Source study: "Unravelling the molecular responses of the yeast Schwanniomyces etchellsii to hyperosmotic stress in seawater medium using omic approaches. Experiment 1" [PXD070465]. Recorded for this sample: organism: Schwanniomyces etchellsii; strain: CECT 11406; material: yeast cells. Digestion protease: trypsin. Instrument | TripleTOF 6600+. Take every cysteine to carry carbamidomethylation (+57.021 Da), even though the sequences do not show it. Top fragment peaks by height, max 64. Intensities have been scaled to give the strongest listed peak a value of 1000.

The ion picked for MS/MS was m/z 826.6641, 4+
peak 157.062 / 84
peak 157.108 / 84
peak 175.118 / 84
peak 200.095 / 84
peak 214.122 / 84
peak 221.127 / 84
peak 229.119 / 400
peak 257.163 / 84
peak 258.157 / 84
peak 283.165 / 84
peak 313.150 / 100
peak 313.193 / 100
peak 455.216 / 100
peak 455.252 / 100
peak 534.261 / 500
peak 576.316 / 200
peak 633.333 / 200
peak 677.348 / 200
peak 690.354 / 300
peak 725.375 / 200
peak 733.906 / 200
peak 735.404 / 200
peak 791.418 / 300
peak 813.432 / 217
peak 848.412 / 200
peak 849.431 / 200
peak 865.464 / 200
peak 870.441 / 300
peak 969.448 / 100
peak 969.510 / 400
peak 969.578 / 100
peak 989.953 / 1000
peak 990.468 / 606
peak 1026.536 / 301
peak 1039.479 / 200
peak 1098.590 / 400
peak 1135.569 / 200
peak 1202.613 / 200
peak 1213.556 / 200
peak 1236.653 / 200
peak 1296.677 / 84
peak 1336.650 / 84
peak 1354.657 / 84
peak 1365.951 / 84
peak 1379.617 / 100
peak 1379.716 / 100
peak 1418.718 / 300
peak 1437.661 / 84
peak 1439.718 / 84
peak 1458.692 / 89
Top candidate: RIDQAGTAGVGAAGAGLASSGVGSGTGAGTGTGVGSGTGR - high, 90%
Mods: none
Theoretical neutral mass: 3302.6199 Da
Precursor mass error: +2.2 ppm
Share of listed intensity explained: 32%
Backbone bonds with an ion: 11 of 39
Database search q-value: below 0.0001
Residues whose order the peaks leave open: R1-A8, A12-A15, L17-T30, G31-T32, G35-G39
Matched peaks:
157.108 y1-H2O
175.118 y1
534.261 y6
633.333 y7
677.348 b16²⁺
690.354 y8
725.375 b17-NH3²⁺
813.432 b8
848.412 y10
870.441 b9
969.510 b10
1026.536 b11
1296.677 b15
1336.650 b16-NH3